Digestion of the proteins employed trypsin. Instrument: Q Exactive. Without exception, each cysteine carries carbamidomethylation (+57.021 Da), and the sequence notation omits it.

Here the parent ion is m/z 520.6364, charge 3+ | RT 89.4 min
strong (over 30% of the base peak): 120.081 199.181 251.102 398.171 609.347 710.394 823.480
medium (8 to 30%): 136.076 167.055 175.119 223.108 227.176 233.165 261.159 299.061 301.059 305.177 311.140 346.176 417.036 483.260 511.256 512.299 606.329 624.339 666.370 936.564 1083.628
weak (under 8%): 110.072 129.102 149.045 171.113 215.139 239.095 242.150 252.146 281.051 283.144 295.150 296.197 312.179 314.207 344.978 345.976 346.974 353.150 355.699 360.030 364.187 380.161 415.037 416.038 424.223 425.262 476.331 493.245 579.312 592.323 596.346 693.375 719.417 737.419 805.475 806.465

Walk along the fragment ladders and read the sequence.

The neutral mass calculated from the precursor m/z 520.6364 and charge 3+ is 1558.887 Da.

The y-ion series, read from the C-terminus, with a start of 19.018 (water plus a proton):
y1 175.119: +156.101 = R
y2 312.179: +137.060 = H
y3 425.262: +113.083 = L/I
y4 512.299: +87.037 = S
y5 609.347: +97.048 = P
y6 710.394: +101.047 = T
y7 823.480: +113.086 = L/I
y8 936.564: +113.084 = L/I
y9 1083.628: +147.064 = F
From the end of the y ladder to the whole peptide (MH+): 476.27 = a gap of unknown composition

Reading the b ions from the N-terminus, with a proton (1.007) as the start:
b2 227.176: +226.169 = perhaps L/I + L/I
b3 314.207: +87.031 = S
b5 624.339: +310.132 = perhaps F + Y (order unknown)
b6 737.419: +113.080 = L/I

The complement of y 1083.628 lies 163.07 from b 314.207: Y

From these steps alone: {226.169}SYFLLTPSLHR. I and L are not distinguished.

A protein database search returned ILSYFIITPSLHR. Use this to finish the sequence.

IL accounts for the 226.169 gap (calc. 226.168).
The peptide's calculated mass is 1558.887 Da.

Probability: 99%
Labelled peaks:
ion	m/z
immonium H	110.072
immonium F	120.081
immonium Y	136.076
y1	175.119
a2	199.181
internal IT	215.139
internal SY-CO	223.108
b2	227.176
internal FI-CO	233.165
internal SY	251.102
internal FI	261.159
internal YF-CO	283.144
y2-NH3	295.150
b3-H2O	296.197
y5 2+	305.177
internal YF	311.140
y2	312.179
b3	314.207
internal LSY-H2O	346.176
y6 2+	355.699
internal LSY	364.187
internal SYF-H2O	380.161
internal SYF	398.171
internal YFI	424.223
y3	425.262
internal LSYF	511.256
y4	512.299
y5-NH3	592.323
a5	596.346
b5-H2O	606.329
y5	609.347
b5	624.339
y6	710.394
b6-H2O	719.417
b6	737.419
y7-H2O	805.475
y7	823.480
y8	936.564
y9	1083.628